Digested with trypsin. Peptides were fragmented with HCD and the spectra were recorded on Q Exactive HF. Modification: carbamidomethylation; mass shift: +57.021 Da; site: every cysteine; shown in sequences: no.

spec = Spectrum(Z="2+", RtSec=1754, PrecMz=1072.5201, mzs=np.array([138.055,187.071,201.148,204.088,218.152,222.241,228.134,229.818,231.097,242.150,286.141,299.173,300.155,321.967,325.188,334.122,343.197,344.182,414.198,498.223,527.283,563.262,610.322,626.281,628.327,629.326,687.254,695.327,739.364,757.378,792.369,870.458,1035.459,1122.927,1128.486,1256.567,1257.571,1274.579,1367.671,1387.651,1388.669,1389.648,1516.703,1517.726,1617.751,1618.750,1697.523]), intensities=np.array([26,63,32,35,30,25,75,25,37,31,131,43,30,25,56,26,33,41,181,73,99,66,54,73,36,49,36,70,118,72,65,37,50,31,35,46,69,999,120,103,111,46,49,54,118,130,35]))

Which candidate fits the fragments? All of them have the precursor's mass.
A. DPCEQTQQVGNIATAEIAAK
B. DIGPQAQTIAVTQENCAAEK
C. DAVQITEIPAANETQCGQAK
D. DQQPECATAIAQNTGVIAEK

C
How many b and y ions match? 1 for A, 1 for B, 15 for C and 0 for D.

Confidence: almost certain
Fragment ions: y2 +AK = 218.152; y5 +CGQ = 563.262; y7 +TQ = 792.369; y9 +NE = 1035.459; y12 +PAA = 1274.579; y13 +I = 1387.651; y14 +E = 1516.703; y15 +T = 1617.751; b2 +DA = 187.071; b3 +V = 286.141; b4 +Q = 414.198; b5 +I = 527.283; b6 +T = 628.327; b7 +E = 757.378; b8 +I = 870.458; y12-H2O = 1256.567; y12-NH3 = 1257.571; b6-H2O = 610.322; b7-H2O = 739.364; int. VQ = 228.134; int. TE = 231.097; int. QI = 242.150; int. AVQ = 299.173; int. QIT-H2O = 325.188; int. QIT = 343.197; int. ITE = 344.182; y15 13C = 1618.750